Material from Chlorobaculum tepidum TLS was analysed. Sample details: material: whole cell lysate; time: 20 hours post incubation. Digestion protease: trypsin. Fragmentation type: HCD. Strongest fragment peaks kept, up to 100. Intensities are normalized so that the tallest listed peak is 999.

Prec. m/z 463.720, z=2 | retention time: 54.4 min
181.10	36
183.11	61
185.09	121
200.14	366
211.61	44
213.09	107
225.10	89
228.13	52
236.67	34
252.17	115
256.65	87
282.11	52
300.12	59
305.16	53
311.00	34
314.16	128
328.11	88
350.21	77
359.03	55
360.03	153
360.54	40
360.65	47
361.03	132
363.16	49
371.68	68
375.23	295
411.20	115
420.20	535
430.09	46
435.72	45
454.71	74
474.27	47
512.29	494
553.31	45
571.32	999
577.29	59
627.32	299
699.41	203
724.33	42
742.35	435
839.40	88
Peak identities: 375.23 is y(3), 512.29 is y(4), 256.65 is y(4)++, 627.32 is y(5), 314.16 is y(5)++, 742.35 is y(6), 371.68 is y(6)++, 839.40 is y(7), 420.20 is y(7)++, 185.09 is b(2), 300.12 is b(3), 305.16 is y(5)-H2O++, 724.33 is y(6)-H2O, 363.16 is y(6)-NH3++, 411.20 is y(7)-H2O++, 282.11 is b(3)-H2O, 454.71 is p-H2O++, 213.09 is PD internal, 225.10 is HS internal, 328.11 is PDD internal
Candidate: SPDDHSLR (high, 99%)
Mods: none | Elemental formula: C37H59N13O15 | Explained intensity: 55% | Bonds covered: 5 of 7 | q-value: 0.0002 | Protein match: YfhO family protein (CT2205, Q8KAF7) | Residues: 502-509 | Protein's organism: Chlorobaculum tepidum | Cleavage: one end was not made by the enzyme